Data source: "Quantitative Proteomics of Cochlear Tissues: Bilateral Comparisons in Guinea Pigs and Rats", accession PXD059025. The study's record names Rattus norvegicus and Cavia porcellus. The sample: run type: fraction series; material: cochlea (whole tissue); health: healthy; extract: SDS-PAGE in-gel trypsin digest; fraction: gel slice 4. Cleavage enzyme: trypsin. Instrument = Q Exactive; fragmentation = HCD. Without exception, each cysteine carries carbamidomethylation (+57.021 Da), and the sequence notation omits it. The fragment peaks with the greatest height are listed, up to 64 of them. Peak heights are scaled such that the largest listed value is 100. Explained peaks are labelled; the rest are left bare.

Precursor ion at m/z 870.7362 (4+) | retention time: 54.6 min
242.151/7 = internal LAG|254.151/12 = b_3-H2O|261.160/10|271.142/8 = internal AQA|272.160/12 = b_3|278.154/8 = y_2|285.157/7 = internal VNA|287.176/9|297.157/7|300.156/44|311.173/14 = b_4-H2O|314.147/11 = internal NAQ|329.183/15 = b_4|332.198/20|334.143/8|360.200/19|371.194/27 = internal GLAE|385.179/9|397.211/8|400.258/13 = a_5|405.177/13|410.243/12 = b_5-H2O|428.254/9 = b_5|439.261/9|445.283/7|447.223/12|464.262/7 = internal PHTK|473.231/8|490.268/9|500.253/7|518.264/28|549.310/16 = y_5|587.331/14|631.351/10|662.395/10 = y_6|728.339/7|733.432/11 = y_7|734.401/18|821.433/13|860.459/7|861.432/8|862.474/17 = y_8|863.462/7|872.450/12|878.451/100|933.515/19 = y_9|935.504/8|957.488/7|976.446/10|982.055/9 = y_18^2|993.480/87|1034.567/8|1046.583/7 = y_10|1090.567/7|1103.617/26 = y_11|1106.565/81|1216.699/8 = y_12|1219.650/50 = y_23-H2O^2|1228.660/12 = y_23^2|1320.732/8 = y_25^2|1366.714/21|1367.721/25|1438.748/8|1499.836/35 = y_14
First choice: SLAGVVNAQALTSAFSPHTKPWIGLAEALGTLMK
Conf.: 90%
Alternatives: none close
Modifications: none
Molecular formula: C158H255N41O45S
Error: +14.7 ppm
Explained intensity: 36%
Cleavages seen: 16 of 33
Observed mass: 3478.916 Da
Order not fixed by the main ion series: S1-A3, V6-Q9, A10-L11, T12-S16, P17-K20, P21-W22, G30-L32, M33-K34